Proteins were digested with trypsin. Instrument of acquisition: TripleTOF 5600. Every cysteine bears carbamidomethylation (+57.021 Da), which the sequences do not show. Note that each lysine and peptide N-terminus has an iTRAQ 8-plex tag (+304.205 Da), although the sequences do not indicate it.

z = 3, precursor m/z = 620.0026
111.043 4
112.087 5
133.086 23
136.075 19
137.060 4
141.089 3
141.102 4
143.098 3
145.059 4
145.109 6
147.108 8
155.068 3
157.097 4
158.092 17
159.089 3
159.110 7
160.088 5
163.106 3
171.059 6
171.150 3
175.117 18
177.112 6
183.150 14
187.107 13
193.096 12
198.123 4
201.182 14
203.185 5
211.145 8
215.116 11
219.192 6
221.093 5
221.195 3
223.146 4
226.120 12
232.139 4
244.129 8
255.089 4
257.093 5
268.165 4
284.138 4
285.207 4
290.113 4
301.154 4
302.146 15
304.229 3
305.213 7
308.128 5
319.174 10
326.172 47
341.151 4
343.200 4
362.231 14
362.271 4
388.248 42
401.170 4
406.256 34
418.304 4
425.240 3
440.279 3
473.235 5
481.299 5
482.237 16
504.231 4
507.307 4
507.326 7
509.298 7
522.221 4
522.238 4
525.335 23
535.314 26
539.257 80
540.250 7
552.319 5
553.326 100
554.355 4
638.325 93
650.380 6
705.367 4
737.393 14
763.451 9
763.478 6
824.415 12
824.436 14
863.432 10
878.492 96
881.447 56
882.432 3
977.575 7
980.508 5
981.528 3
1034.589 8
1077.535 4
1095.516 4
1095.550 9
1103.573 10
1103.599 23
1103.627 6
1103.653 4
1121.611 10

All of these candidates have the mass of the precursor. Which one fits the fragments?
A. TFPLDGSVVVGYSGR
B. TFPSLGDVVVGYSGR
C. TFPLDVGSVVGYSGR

C; TFPLDVGSVVGYSGR. Matched b and y ions by option: 16 for A, 12 for B and 20 for C.

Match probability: 99%
Interpreted peaks: {"175.12": "y1+ +R", "232.14": "y2+ +G", "319.17": "y3+ +S", "160.09": "y3++", "482.24": "y4+ +Y", "539.26": "y5+ +G", "638.33": "y6+ +V", "737.39": "y7+ +V", "824.44": "y8+ +S", "881.45": "y9+ +G", "980.51": "y10+ +V", "1095.55": "y11+ +D", "406.26": "b1+ +T", "553.33": "b2+ +F", "650.38": "b3+ +P", "763.48": "b4+ +L", "878.49": "b5+ +D", "977.58": "b6+ +V", "1034.59": "b7+ +G", "1121.61": "b8+ +S", "158.09": "y1-NH3+", "215.12": "y2-NH3+", "302.15": "y3-NH3+", "522.24": "y5-NH3+", "863.43": "y9-H2O+", "1077.54": "y11-H2O+", "535.31": "b2-H2O+", "1103.60": "b8-H2O+", "525.34": "a2+", "157.10": "internal VG", "183.15": "internal PL-CO", "187.11": "internal SV", "193.10": "internal GY-CO", "211.15": "internal PL", "221.09": "internal GY", "226.12": "internal VGS-H2O", "244.13": "internal VGS", "326.17": "internal PLD", "343.20": "internal VGSV", "425.24": "internal PLDV", "473.24": "internal FPLD", "112.09": "Imm-R-NH3", "136.08": "Imm-Y", "305.21": "tag ion"}